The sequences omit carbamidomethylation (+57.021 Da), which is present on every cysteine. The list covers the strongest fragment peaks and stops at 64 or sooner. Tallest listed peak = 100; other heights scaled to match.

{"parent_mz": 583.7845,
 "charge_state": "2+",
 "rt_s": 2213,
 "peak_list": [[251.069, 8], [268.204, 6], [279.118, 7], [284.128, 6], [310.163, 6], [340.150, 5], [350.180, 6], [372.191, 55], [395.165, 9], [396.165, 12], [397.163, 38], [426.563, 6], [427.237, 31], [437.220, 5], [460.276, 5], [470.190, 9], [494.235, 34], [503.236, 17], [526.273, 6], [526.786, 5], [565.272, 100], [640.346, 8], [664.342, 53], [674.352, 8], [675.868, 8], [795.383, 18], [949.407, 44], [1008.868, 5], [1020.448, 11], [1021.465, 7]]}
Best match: [-17.0265]-QLFMVAGFDR
Conf.: near certain
Also possible: none
Modified residues: cyclisation to pyroglutamate on the N-terminus
Precursor error: -3.9 ppm
Source protein: Aspartate--tRNA(Asp/Asn) ligase (aspS, A0A7Y4MUL5)
Protein positions: 209-218
Protein's organism: Myxococcus xanthus
Precursor neutral mass: 1165.554 Da
Order not fixed by the main ion series: Q1-F3, F8-R10
Explained peaks: 279.118 = internal-FM | 372.191 = b3 | 437.220 = y3 | 494.235 = y4 | 503.236 = b4 | 565.272 = y5 | 664.342 = y6 | 795.383 = y7

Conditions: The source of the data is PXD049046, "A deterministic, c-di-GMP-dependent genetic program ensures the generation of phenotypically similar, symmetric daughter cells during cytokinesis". This sample is of Myxococcus xanthus origin. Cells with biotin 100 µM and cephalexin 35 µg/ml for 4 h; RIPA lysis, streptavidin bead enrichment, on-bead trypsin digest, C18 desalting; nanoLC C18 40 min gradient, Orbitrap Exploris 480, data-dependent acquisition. Conditions of this sample: material: cells; treatment: biotin 100 µM and cephalexin 35 µg/ml; time: 4 h; medium: 1% CTT liquid medium; extract: streptavidin enrichment of biotinylated proteins, on-bead tryptic digest. Proteins were digested with trypsin. Instrument used: Orbitrap Exploris 480. Fragmentation used: HCD.